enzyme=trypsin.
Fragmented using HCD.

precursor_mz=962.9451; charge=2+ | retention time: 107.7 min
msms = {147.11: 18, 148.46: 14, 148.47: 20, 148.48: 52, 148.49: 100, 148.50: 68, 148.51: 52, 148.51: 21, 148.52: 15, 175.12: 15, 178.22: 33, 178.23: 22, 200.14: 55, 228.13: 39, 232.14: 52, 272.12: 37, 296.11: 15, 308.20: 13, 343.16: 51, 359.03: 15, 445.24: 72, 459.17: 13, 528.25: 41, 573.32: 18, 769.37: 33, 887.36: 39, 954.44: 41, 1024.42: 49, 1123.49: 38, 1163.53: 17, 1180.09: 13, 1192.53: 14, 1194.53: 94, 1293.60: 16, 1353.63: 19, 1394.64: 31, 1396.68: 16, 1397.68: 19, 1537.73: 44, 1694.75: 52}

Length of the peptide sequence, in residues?
Peptide length = 17 residues.

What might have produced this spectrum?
{"NLDSTTVAVHGEEIYC(+45.99)K": "99%"}

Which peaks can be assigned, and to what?
y10 = 1194.53, a2 = 200.14, b3 = 343.16, y8 = 1024.42, y7 = 887.36, b2 = 228.13, y9 = 1123.49, y12 = 1394.64, b13 = 1353.63, y1 = 147.11, y11 = 1293.60, y2 = 296.11, y3 = 459.17

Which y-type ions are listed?
y1, y2, y3, y7, y8, y9, y10, y11 and y12.

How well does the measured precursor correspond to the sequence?
The m/z calculates to 962.9426, so the error is +2.6 ppm.

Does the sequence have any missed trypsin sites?
No missed cleavages.

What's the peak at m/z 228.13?
m/z 228.13 is due to b2, that is, the first 2 residues (NL), charge 1+.